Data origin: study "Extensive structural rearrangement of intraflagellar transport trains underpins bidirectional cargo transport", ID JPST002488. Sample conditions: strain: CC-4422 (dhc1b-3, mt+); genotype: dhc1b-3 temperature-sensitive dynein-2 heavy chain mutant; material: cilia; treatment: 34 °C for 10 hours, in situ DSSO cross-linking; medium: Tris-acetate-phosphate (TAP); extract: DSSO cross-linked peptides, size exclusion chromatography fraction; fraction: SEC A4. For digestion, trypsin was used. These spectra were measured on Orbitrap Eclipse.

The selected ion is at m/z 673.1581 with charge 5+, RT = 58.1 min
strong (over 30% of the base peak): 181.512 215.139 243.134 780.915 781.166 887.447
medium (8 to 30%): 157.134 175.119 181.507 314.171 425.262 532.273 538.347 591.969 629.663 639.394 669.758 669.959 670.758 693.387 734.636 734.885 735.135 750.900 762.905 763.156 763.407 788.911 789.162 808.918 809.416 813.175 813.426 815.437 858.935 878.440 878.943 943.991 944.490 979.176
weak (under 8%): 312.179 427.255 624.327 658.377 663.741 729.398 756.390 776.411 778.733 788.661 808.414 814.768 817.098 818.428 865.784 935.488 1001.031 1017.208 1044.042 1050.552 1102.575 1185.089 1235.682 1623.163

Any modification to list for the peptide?
No.

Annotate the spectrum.
175.119 y(1) +R, 312.179 y(2) +H, 425.262 y(3) +L, 538.347 y(4) +L, 639.394 y(5) +T, 693.387 y(12)^2, 750.900 y(13)^2 +D, 808.414 y(14)^2 +D, 858.935 y(15)^2 +T, 887.447 y(16)^2 +G, 591.969 y(16)^3, 943.991 y(17)^2 +I, 629.663 y(17)^3, 1044.042 y(19)^2 +SL, 979.176 y(26)^3, 243.134 b(2) +IE, 314.171 b(3) +A, 427.255 b(4) +I, 818.428 b(7) +YDI, 878.440 y(16)-H2O^2, 878.943 y(16)-NH3^2, 729.398 b(13)-H2O^2, 215.139 a(2), 669.758 prec-NH3^5, 669.959 prec-NH3^5 13C, 808.918 y(14)^2 13C, 809.416 y(14)^2 13C2, 944.490 y(17)^2 13C

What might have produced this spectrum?
1. IEAIYDITKDLSLIGTDDEGRGAYLTLLHR - 99%